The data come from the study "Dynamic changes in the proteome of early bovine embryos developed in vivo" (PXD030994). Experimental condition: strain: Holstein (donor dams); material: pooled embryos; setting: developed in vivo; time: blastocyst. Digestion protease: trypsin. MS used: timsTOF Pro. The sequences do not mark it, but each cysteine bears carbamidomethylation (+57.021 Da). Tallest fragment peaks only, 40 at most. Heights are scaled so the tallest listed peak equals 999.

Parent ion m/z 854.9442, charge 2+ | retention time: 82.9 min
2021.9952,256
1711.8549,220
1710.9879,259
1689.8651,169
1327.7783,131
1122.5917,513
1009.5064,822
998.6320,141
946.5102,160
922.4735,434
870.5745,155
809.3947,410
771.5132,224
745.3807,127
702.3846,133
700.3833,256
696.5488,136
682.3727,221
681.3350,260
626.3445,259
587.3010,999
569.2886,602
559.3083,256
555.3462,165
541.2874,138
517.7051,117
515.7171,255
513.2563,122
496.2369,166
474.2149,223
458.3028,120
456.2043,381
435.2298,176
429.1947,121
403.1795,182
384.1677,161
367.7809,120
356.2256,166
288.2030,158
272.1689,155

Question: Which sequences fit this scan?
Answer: SLSDALISLQM[+15.9949]VYPR
Certainty: firm
Other candidates: none

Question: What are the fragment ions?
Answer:
272.1689 → y2
403.1795 → b4
435.2298 → y3
456.2043 → b5-H2O
474.2149 → b5
559.3083 → a6
569.2886 → b6-H2O
587.3010 → b6
681.3350 → y5
682.3727 → b7-H2O
700.3833 → b7
809.3947 → y6
922.4735 → y7
1009.5064 → y8
1122.5917 → y9